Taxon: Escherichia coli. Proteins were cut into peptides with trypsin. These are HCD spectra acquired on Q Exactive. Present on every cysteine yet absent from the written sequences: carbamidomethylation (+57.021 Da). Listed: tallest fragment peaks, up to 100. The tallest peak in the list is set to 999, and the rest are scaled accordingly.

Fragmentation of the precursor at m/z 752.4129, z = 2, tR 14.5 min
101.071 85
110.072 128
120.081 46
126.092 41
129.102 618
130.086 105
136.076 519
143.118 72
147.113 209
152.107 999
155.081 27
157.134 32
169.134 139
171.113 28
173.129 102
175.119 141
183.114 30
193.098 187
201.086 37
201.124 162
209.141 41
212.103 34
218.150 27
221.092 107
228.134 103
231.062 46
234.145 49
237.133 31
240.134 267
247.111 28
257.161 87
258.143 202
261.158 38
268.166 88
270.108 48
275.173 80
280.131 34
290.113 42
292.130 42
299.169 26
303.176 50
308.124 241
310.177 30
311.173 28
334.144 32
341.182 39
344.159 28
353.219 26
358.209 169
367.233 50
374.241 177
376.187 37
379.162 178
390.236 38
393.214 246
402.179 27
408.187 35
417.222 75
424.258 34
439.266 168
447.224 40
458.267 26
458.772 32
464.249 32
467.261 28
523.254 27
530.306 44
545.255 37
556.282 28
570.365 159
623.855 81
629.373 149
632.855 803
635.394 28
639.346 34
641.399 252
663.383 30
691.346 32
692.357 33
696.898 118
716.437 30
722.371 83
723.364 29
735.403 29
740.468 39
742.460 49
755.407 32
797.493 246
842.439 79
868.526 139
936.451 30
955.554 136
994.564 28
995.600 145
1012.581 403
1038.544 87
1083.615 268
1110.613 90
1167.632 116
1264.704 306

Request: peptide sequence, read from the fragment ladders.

Precursor m/z 752.4129, charge 2+, neutral mass 1502.811 Da.

In the y series, reading runs from the C-terminus and begins at water plus a proton (19.018):
y1 147.113: +128.095 = K
y2 275.173: +128.060 = Q
y3 374.241: +99.068 = V
y(n) 570.365: +196.124 = a gap that fits P + V (order open)
y(n) 641.399: +71.034 = A
y(n) 740.468: +99.069 = V
y(n) 797.493: +57.025 = G
y(n) 868.526: +71.033 = A
y(n) 955.554: +87.028 = S
y(n) 1012.581: +57.027 = G
y(n) 1083.615: +71.034 = A
Subtracting the last y ion from MH+: 420.20 = an unresolved gap

Reading the b ions from the N-terminus, with a proton (1.007) as the start:
b2 201.124: +200.117 = a gap that fits L/I + S, or T + V (order open)
b3 258.143: +57.019 = G

Between the cleavages of b 258.143 and y 1083.615, by the precursor mass: 163.07 = Y

That gives (200.117 Da)GYAGSAGVA(196.124 Da)VQK; these steps do not settle the rest.

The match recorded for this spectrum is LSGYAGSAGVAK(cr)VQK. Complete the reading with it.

- LS: calculated 200.116, observed 200.117
- K(cr): calculated 196.121, observed 196.124
Whole peptide: calculated 1502.809 Da, measured 1502.811.

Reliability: 0.99
Matched peaks: [(147.113, "y1"), (275.173, "y2"), (374.241, "y3"), (570.365, "y4"), (641.399, "y5"), (740.468, "y6"), (797.493, "y7"), (868.526, "y8"), (955.554, "y9"), (1012.581, "y10"), (1083.615, "y11"), (201.124, "b2"), (258.143, "b3"), (129.102, "y1-H2O"), (130.086, "y1-NH3"), (257.161, "y2-H2O"), (994.564, "y10-H2O"), (183.114, "b2-H2O"), (240.134, "b3-H2O"), (173.129, "a2"), (228.134, "AGV internal"), (290.113, "SGY-H2O internal"), (292.130, "GYA internal"), (308.124, "SGY internal"), (367.233, "VAK(cr) internal"), (379.162, "SGYA internal"), (424.258, "K(cr)VQ internal"), (101.071, "imm. Q"), (136.076, "imm. Y")]